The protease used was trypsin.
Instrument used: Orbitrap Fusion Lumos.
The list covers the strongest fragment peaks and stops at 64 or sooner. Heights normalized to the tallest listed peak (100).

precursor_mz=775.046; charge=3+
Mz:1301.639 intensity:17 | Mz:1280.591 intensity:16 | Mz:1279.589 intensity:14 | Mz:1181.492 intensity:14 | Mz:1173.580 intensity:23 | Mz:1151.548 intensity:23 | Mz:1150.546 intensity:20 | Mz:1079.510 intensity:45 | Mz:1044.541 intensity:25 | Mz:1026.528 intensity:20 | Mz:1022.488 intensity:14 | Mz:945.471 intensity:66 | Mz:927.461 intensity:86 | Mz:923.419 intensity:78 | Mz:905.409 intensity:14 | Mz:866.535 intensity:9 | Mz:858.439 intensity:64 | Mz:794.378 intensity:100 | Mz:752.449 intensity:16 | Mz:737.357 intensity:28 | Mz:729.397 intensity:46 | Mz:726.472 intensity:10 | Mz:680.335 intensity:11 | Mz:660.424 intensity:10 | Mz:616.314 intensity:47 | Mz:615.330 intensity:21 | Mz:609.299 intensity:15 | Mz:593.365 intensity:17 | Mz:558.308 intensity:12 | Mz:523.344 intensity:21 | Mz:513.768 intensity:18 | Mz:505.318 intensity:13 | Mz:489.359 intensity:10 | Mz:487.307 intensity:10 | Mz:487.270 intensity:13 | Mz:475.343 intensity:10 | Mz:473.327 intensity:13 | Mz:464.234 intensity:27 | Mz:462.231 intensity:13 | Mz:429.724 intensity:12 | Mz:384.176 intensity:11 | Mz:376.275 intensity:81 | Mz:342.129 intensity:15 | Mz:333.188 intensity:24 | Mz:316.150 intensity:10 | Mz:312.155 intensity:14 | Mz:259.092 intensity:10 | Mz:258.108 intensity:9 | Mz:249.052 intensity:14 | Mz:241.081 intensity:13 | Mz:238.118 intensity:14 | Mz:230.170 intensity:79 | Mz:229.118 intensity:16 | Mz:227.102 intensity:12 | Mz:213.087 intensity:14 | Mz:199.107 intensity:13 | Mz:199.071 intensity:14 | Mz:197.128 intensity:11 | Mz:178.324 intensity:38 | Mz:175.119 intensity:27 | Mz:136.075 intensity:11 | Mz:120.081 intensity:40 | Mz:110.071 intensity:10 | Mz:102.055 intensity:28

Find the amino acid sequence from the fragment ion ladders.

The precursor has m/z 775.046 and charge 3+, which gives a neutral mass of 2322.116 Da.

y ladder as read from the C-terminus, with water plus a proton (19.018) as the base:
y1 175.119: +156.101 = R
y3 333.188: +158.069 = a mass that would fit A + S, or G + T
y4 462.231: +129.043 = E
y5 609.299: +147.068 = F
y6 680.335: +71.036 = A
y7 737.357: +57.022 = G
y8 794.378: +57.021 = G
y9 923.419: +129.041 = tentatively E
y10 1022.488: +99.069 = V
y11 1079.510: +57.022 = G
y12 1150.546: +71.036 = A
y13 1279.589: +129.043 = E
Interval from the last y ion to the full peptide (MH+): 1043.53 = a gap of unknown composition

Here is the b series, read from the N-terminus and starting from a proton (1.007):
b2 487.270: +486.263 = a mass that would fit A + W, or E + Q, after taking off the terminal +229.16
b3 616.314: +129.044 = E
b4 729.397: +113.083 = L/I
b5 858.439: +129.042 = E
b6 945.471: +87.032 = S
b7 1044.541: +99.070 = V
b8 1173.580: +129.039 = E
b(n) 1301.639: +128.059 = a mass that would fit Q, or A + G

That gives (486.263 Da)ELESVEAGV(129.041 Da)GGAFE(158.069 Da)R; these steps do not settle the rest. I and L are not distinguished.

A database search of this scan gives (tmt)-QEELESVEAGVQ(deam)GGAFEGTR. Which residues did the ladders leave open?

(tmt)-QE accounts for the 486.263 gap (calc. 486.264).
Q(deam) accounts for the 129.041 gap (calc. 129.043).
GT accounts for the 158.069 gap (calc. 158.069).
The whole peptide comes to 2322.118 Da, against 2322.116 measured.

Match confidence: near certain, 99%
Identified fragments:
y1 +R 175.119
y3 +GT 333.188
y4 +E 462.231
y5 +F 609.299
y6 +A 680.335
y7 +G 737.357
y8 +G 794.378
y9 +Q(deam) 923.419
y10 +V 1022.488
y11 +G 1079.510
y12 +A 1150.546
y13 +E 1279.589
b2 +(tmt)-QE 487.270
b3 +E 616.314
b4 +L 729.397
b5 +E 858.439
b6 +S 945.471
b7 +V 1044.541
b8 +E 1173.580
b10 +AG 1301.639
y9-H2O 905.409
b6-H2O 927.461
b7-H2O 1026.528
int VE 229.118
int EE-H2O 241.081
int EAG 258.108
int EE 259.092
int ESV 316.150
immonium E 102.055
immonium F 120.081
whole tag 230.170
y12 isotope 1151.548
y13 isotope 1280.591